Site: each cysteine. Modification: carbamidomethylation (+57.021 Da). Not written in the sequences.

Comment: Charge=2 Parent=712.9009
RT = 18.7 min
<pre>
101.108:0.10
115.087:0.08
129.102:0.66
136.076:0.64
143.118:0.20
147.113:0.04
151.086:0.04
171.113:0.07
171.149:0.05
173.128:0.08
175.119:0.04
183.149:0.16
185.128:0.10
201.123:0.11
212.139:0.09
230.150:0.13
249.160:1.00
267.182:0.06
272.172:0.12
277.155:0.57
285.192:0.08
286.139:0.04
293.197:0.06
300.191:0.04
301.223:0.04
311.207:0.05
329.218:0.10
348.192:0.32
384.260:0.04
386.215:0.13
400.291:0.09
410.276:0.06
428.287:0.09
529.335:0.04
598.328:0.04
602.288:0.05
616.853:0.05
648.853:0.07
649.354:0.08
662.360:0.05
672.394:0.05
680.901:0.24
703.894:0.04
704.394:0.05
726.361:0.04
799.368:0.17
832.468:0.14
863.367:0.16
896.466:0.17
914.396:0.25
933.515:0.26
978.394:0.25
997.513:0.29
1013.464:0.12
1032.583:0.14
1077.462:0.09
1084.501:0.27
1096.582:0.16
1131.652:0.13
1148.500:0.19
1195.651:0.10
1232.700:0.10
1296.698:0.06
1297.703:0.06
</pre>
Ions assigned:
101.11 → a1
129.10 → y1-H2O
147.11 → y1
212.14 → b2-H2O
230.15 → b2
301.22 → a3
311.21 → b3-H2O
329.22 → b3
400.29 → a4
410.28 → b4-H2O
428.29 → b4
529.34 → b5
598.33 → y10++
616.85 → y11-CH4SO++
648.85 → y11++
649.35 → y11++ M+1
662.36 → y5-CH4SO
680.90 → precursor-CH4SO++
703.89 → precursor-H2O++
704.39 → precursor-H2O++ M+1
726.36 → y5
832.47 → y7-CH4SO
896.47 → y7
933.52 → y8-CH4SO
997.51 → y8
1032.58 → y9-CH4SO
1096.58 → y9
1131.65 → y10-CH4SO
1195.65 → y10
1232.70 → y11-CH4SO
1296.70 → y11
1297.70 → y11 M+1
Putative peptide: KTVVTGIEM(ox)FRK, very high
Precursor mass error: +1.1 ppm | Explained intensity: 40% | Cleavages seen: 7 of 11 | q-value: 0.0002 | Neutral mass: 1423.787 Da
Looks chimeric with: YIAVDGGM(ox)TDNPR, 2+, precursor 712.83. Ions: y1 175.12, y2 272.17, b2 277.16, b3 348.19, y3 386.22, y5 602.29, y8 863.37, y9 978.39, y10 1077.46, y11 1148.50

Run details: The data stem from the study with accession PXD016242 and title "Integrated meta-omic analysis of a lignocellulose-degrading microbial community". Experimental condition: organism: SEM1b microbial consortium (Ruminiclostridium thermocellum, Coprothermobacter proteolyticus, Methanothermobacter thermautotrophicus and others); material: cells from culture; medium: spruce cellulose medium; time: 23 h. enzyme=trypsin. Fragmentation was carried out by HCD, with Q Exactive as the instrument.